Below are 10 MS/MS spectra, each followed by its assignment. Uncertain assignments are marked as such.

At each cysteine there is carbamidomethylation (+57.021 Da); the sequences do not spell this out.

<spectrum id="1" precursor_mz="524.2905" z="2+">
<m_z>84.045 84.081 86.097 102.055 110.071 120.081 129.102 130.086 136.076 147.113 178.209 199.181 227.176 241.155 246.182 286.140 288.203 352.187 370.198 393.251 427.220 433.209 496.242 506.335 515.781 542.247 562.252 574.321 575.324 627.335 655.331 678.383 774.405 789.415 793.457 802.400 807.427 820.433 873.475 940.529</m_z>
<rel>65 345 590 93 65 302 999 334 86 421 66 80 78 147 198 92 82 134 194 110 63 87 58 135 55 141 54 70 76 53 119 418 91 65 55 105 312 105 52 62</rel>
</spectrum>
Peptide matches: no confident match

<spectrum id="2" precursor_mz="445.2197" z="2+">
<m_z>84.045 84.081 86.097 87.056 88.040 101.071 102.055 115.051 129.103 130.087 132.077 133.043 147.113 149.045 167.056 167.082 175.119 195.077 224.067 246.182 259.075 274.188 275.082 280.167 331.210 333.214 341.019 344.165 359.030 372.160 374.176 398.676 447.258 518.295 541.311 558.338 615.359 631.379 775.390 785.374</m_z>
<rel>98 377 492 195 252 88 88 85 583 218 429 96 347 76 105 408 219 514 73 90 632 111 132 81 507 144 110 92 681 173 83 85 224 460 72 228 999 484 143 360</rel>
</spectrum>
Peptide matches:
1) NCGNLGVR (secure, 99%)
Backbone bonds with an ion: 6 of 7
Residues the ladder does not order: N4-L5
Assigned peaks: {"Imm-L/I": 86.097, "a1": 87.056, "Imm-C(cam)": 133.043, "y1": 175.119, "y2": 274.188, "b2": 275.082, "y3": 331.210, "y5-17": 541.311, "y5": 558.338, "y6": 615.359, "y7": 775.390}

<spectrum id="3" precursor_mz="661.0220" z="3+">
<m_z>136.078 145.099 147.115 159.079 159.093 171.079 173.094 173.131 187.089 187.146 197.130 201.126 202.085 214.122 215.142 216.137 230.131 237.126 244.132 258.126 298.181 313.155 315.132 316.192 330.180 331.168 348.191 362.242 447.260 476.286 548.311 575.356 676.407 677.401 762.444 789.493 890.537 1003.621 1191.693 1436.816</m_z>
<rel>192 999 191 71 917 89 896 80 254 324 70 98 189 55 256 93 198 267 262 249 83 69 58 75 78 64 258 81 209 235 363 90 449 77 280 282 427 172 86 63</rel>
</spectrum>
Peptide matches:
1) TAAWNSGTSTLTITVNSKK at M+1 (favoured, 70%)
2) TAAWN[Deamidated]SGTSTLTITVNSKK (outside chance, 20%)
A deamidated peptide is hard to tell from a heavier isotope of the unmodified one.
Assigned peaks for the leading candidate: {"a2": 145.099, "y1": 147.115, "int(GT)": 159.079, "Imm-W": 159.093, "b2": 173.094, "int(TV-28)": 173.131, "int(TL-28)": 187.146, "int(TL-18)": 197.130, "int(TV)": 201.126, "int(NS)": 202.085, "int(VN)": 214.122, "int(TL)": 215.142, "a3": 216.137, "y4-17^2": 230.131, "b3": 244.132, "int(AW)": 258.126, "int(TLT-18)": 298.181, "int(TLT)": 316.192, "int(NSK)": 330.180, "y3": 362.242, "y4": 476.286, "y5": 575.356, "y6": 676.407, "y6 isotope": 677.401, "y7": 789.493, "y8": 890.537, "y9": 1003.621, "y11": 1191.693, "y14": 1436.816}

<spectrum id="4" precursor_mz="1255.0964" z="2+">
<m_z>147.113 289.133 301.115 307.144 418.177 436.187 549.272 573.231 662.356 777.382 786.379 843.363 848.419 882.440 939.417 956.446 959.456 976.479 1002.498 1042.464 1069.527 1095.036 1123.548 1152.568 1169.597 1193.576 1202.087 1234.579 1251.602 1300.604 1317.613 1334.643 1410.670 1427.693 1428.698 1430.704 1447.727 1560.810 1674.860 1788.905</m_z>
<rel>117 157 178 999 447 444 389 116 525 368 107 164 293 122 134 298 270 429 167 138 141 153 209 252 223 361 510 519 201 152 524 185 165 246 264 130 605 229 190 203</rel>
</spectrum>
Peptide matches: unknown

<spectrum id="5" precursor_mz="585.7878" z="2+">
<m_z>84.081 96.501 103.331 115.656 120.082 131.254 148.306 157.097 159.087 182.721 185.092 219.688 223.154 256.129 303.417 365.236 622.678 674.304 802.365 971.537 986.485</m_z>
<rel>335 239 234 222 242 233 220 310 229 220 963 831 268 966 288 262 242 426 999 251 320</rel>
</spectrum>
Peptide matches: unidentified

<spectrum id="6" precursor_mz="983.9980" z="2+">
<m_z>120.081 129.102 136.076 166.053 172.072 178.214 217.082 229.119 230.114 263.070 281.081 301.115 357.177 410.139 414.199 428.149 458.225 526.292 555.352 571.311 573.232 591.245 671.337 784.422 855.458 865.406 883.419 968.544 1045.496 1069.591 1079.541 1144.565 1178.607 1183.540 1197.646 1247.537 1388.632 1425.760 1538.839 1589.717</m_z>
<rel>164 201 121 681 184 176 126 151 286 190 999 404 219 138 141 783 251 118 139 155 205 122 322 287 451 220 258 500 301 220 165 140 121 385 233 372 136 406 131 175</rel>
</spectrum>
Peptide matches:
1) NGEIKEIALTQIDIFDM[Oxidation] at M+1 (secure, 99%)
Backbone bonds with an ion: 13 of 16
Residues the ladder does not order: N1-G2, K5-E6, I12-D13
Assigned peaks: {"Imm-F": 120.081, "y1": 166.053, "b2": 172.072, "y2-64": 217.082, "int(ID)": 229.119, "int(TQ)": 230.114, "y2-18": 263.070, "y2": 281.081, "b3": 301.115, "int(QID)": 357.177, "y3-18": 410.139, "b4": 414.199, "y3": 428.149, "int(TQID)": 458.225, "b10-18^2": 526.292, "b6": 671.337, "b7": 784.422, "b8": 855.458, "b9": 968.544, "b10": 1069.591, "b11": 1197.646, "b13": 1425.760, "b14": 1538.839}

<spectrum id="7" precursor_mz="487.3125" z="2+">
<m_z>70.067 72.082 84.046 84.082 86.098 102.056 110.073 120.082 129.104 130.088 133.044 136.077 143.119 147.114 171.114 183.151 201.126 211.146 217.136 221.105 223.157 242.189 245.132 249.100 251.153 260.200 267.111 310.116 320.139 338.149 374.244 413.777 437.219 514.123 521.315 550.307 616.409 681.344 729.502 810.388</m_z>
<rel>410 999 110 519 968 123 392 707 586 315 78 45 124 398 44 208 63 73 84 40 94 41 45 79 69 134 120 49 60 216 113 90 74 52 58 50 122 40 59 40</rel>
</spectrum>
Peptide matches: no confident match

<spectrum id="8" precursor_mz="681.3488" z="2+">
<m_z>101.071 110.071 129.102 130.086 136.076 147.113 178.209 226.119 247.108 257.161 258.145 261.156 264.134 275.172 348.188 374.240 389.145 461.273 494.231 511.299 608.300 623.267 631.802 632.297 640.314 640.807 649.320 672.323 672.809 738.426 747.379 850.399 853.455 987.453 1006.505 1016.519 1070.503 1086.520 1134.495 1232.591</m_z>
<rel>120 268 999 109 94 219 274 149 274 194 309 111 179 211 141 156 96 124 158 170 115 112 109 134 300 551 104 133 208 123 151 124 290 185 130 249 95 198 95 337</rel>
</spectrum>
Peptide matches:
1) KSEYN[Deamidated]NLHVQK at M+1 (secure, 99%)
Backbone bonds with an ion: 8 of 10
Residues the ladder does not order: S2-E3, N6-L7
Assigned peaks: {"Imm-Q": 101.071, "Imm-H": 110.071, "y1-18": 129.102, "y1-17": 130.086, "Imm-Y": 136.076, "y1": 147.113, "y2-18": 257.161, "y2-17": 258.145, "y2": 275.172, "y3": 374.240, "b8^2": 494.231, "y4": 511.299, "b5": 623.267, "y6": 738.426, "b7": 850.399, "y7": 853.455, "b8": 987.453, "y8": 1016.519, "b9": 1086.520, "y10": 1232.591}

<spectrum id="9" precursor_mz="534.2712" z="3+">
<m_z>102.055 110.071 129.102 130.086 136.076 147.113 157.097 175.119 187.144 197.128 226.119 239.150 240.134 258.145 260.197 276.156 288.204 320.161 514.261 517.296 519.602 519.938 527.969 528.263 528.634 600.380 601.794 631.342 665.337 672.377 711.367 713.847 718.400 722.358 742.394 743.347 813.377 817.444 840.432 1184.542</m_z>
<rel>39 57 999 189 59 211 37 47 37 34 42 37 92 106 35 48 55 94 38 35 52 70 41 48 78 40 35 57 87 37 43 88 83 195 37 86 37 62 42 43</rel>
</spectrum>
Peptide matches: unknown

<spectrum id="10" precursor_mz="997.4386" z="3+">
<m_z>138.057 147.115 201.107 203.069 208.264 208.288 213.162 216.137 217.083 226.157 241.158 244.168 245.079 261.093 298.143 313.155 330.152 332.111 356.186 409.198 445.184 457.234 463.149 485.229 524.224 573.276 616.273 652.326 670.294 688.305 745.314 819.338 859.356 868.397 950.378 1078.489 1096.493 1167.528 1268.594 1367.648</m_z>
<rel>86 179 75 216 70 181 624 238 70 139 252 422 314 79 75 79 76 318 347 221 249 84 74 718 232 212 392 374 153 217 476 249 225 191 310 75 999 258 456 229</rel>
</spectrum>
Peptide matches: unidentified

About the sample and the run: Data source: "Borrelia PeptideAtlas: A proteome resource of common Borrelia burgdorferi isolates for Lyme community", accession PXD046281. The specimen is from Borreliella burgdorferi. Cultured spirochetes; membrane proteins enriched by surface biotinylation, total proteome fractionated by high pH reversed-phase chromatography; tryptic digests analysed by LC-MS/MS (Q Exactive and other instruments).